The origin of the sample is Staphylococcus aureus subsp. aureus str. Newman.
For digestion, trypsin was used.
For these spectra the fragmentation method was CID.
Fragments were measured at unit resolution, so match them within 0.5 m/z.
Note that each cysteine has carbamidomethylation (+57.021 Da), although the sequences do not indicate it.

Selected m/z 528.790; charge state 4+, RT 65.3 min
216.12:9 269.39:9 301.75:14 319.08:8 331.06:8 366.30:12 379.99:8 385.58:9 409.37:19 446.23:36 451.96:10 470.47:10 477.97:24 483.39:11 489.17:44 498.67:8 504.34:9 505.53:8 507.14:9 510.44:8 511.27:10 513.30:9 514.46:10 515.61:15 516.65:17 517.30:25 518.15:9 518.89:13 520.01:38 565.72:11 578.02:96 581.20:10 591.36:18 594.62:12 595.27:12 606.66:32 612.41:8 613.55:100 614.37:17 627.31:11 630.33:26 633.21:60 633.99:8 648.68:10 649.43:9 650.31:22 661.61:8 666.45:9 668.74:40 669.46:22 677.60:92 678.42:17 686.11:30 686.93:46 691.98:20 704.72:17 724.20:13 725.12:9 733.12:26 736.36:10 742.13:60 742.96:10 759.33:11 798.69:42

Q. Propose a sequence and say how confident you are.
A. SKDSVLEQASLHLLSSGGKR
Conf.: secure, 99%

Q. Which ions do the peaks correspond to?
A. 613.55 is y12 2+; 578.02 is y11 2+; 677.60 is y13 2+; 633.21 is y18 3+; 742.13 is y14 2+; 798.69 is y15 2+; 630.33 is b6; 517.30 is b5; 591.36 is y6; 759.33 is b7; 648.68 is b12 2+; 216.12 is b2; 518.15 is b5 isotope; 504.34 is y5; 612.41 is b6-H2O; 331.06 is b3

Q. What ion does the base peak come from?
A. That peak, m/z 613.55, is y12 2+: the last 12 residues (ASLHLLSSGGKR), charge 2+.

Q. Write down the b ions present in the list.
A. b2, b3, b5, b6, b7 and b12.